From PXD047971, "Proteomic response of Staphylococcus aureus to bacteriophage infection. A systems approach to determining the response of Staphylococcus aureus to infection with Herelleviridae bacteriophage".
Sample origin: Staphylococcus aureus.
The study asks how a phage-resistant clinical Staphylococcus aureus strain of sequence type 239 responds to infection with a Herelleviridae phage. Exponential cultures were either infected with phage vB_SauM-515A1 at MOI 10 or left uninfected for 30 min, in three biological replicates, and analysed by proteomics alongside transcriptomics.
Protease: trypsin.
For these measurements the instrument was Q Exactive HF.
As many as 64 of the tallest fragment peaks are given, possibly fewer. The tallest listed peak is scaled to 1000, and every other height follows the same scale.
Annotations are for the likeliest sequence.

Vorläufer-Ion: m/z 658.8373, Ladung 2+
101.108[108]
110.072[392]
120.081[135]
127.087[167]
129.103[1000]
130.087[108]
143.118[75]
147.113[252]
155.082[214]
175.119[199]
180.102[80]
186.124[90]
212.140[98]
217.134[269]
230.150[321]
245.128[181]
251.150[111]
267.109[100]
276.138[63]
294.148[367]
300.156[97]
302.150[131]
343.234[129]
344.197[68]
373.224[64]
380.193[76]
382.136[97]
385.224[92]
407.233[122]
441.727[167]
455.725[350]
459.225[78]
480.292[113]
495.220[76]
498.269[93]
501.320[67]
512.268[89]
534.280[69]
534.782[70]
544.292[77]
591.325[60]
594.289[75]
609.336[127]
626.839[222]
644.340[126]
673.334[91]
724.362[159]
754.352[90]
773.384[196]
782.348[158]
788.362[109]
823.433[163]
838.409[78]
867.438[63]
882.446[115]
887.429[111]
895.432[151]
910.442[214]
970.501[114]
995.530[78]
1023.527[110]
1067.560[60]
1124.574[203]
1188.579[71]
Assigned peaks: 147.113 = y1 +K; 294.148 = y2 +M[+15.9949]; 407.233 = y3 +L; 544.292 = y4 +H; 673.334 = y5 +E; 788.362 = y6 +D; 887.429 = y7 +V; 1188.579 = y10 +GPF; 186.124 = b2 +KG; 644.340 = b6; 773.384 = b7 +E; 910.442 = b8 +H; 455.725 = b8^2+; 1023.527 = b9 +L; 512.268 = b9^2+; 129.103 = y1-18; 130.087 = y1-17; 230.150 = y2-64; 276.138 = y2-18; 343.234 = y3-64; 480.292 = y4-64; 609.336 = y5-64; 724.362 = y6-64; 823.433 = y7-64; 970.501 = y8-64; 1067.560 = y9-64; 1124.574 = y10-64; 101.108 = a1; 882.446 = a8; 995.530 = a9; 626.839 = p-64^2+; 302.150 = int GPF; 344.197 = int PFV; 380.193 = int EHL; 382.136 = int DEH; 459.225 = int PFVD; 495.220 = int DEHL; 110.072 = H immonium; 120.081 = F immonium
Match: KGPFVDEHLM[+15.9949]K
Conf.: 99%
Elemental formula: C59H93N15O17S
Precursor mass error: +0.4 ppm
Share of listed intensity explained: 69%
Cleavages seen: 9 of 10
Organism: Staphylococcus aureus
Measured neutral mass: 1315.660 Da
Order taken from the database: P3-F4